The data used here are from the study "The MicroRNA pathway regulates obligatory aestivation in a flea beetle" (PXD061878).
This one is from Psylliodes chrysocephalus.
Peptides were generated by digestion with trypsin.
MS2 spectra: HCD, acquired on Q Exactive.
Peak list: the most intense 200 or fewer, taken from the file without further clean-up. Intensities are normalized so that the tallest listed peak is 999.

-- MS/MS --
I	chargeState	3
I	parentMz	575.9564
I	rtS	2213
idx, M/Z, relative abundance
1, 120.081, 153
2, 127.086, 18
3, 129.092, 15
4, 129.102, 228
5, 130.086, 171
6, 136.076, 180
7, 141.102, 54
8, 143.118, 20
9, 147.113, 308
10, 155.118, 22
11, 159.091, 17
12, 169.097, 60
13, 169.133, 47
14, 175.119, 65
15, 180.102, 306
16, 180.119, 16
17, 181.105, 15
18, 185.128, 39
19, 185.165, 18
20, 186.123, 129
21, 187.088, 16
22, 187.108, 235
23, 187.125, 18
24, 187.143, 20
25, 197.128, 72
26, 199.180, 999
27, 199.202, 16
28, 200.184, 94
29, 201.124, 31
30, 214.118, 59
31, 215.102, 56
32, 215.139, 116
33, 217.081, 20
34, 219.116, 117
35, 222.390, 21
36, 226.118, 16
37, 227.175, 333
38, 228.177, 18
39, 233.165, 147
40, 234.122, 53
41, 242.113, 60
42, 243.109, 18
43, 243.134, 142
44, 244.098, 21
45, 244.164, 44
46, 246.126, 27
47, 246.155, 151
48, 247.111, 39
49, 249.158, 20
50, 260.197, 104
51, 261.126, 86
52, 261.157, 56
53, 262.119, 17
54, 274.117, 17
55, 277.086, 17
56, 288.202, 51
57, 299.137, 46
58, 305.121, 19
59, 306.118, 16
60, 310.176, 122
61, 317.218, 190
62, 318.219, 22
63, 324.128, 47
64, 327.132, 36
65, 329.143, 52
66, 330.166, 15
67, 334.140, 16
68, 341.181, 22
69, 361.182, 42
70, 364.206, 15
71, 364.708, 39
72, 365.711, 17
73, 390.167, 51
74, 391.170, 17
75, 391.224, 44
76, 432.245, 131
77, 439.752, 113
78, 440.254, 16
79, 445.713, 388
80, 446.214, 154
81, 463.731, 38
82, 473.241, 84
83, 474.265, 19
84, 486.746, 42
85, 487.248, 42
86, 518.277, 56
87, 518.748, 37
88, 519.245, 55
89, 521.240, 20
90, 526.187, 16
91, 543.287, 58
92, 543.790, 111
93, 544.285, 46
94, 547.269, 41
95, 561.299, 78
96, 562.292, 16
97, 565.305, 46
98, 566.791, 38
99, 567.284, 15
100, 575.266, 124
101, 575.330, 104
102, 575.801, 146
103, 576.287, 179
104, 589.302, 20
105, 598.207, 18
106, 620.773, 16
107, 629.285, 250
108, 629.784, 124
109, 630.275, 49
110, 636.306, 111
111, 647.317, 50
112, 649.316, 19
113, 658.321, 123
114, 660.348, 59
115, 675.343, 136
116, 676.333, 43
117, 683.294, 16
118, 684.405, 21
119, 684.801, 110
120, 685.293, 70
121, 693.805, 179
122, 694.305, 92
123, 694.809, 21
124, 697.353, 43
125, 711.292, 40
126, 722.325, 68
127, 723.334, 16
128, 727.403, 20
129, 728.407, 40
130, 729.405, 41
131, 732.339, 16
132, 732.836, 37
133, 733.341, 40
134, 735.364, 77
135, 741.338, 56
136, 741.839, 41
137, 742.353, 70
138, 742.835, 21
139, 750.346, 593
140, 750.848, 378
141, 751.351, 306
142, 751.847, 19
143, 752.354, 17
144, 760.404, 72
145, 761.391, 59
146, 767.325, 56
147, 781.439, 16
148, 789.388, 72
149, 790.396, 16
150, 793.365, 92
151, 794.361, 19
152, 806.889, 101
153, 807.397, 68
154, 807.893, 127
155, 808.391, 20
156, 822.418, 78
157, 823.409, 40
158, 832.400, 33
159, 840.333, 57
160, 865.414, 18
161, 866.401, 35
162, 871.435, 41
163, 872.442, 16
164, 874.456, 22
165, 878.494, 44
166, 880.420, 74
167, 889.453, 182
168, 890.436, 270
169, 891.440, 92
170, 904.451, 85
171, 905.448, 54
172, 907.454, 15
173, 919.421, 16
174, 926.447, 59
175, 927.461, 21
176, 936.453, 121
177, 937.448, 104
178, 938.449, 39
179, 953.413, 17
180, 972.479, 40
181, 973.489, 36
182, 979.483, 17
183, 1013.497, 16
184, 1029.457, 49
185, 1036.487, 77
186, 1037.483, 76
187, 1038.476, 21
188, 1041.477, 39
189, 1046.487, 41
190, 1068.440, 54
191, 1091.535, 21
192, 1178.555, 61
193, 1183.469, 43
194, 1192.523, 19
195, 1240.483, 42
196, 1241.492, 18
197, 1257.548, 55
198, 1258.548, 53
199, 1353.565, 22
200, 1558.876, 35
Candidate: IILESEDHEIDDGLK
Confidence: 99%
Not ruled out: -
Modified residues: none
Precursor error: +0.3 ppm
Intensity explained: 38%
Source protein: Obscurin (PSYICH_LOCUS8494, A0A9P0GFX6)
Protein's organism: Psylliodes chrysocephalus
Measured neutral mass: 1724.847 Da
Ions assigned:
ion	m/z
y1 +K	147.113
y2 +L	260.197
y3 +G	317.218
y4 +D	432.245
y5 +D	547.269
y6 +I	660.348
y7 +E	789.388
y8 +H	926.447
y8++	463.731
y9 +D	1041.477
y9++	521.240
y11 +SE	1257.548
y11++	629.285
y12++ +E	693.805
y13++ +L	750.346
y14++ +I	806.889
b2 +II	227.175
y1-H2O	129.102
y1-NH3	130.086
y11-NH3++	620.773
y12-H2O++	684.801
y12-NH3++	685.293
y13-H2O++	741.338
a2	199.180
internal LES	330.166
a2 M+1	200.184
b2 M+1	228.177
y3 M+1	318.219
y11++ M+1	629.784
y12++ M+1	694.305
y12++ M+2	694.809
y13-H2O++ M+1	741.839
y13++ M+1	750.848
y13++ M+2	751.351
y13++ M+3	751.847
y7 M+1	790.396
y14++ M+1	807.397
y14++ M+2	807.893
y14++ M+3	808.391
y11 M+1	1258.548
Likely co-fragmented peptide: DVNFNSLDAR/2 at m/z 575.78, with y1 175.119, b2 215.102, y2 246.155, b3 329.143, y3 361.182, y4 474.265, y5 561.299, y6 675.343, y8 936.453